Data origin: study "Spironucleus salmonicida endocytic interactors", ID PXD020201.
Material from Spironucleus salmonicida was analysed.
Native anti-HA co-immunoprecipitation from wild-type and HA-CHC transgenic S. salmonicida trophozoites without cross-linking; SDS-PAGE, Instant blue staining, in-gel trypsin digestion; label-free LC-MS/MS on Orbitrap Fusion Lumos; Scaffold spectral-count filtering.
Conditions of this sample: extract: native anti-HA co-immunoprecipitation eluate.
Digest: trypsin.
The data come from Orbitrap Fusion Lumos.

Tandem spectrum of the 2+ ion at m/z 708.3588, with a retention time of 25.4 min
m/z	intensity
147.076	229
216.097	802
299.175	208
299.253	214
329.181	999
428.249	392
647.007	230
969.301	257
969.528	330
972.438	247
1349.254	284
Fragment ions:
147.076 y1
216.097 b2
329.181 b3
428.249 b4
What it could be:
  SQLVINGLSNQDQ (90%)
Modifications: none; Molecular formula: C58H98N18O23; Monoisotopic mass: 1414.7052 Da; Matched intensity: 58%; Backbone bonds with an ion: 4 of 12; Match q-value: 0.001; Taxon: Spironucleus salmonicida; Residues the ladder does not order: S1-Q2, I5-D12